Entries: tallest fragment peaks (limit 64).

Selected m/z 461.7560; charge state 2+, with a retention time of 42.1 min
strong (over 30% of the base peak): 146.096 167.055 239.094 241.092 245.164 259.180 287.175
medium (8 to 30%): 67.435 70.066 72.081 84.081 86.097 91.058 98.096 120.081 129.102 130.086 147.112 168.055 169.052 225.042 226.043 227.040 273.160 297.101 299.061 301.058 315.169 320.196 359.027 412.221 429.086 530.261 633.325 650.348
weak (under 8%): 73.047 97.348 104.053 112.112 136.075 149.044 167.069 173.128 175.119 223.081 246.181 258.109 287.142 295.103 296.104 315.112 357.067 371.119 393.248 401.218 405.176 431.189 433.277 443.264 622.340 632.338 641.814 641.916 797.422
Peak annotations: 147.112 is y1, 246.181 is y2, 393.248 is y3, 650.348 is y5, 797.422 is y6, 273.160 is b2, 401.218 is b3, 530.261 is b4, 129.102 is y1-H2O, 130.086 is y1-NH3, 632.338 is y5-H2O, 633.325 is y5-NH3, 98.096 is a1, 245.164 is a2, 405.176 is internal FQE, 72.081 is imm. V, 84.081 is imm. K-NH3, 120.081 is imm. F
Candidate peptides: {"[+26.0157]-VFQEFVK": "75%", "another sequence or form": "25%"}
Neutral mass: 921.497 Da

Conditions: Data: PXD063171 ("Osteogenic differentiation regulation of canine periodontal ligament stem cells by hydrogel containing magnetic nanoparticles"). The sample was taken from Canis lupus lupus. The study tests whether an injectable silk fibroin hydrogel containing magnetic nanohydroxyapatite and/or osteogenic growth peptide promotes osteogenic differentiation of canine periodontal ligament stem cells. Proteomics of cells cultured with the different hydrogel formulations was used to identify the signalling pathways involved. Experimental condition: material: periodontal ligament stem cells. Proteolytic enzyme: trypsin. Note that the instrument was Q Exactive.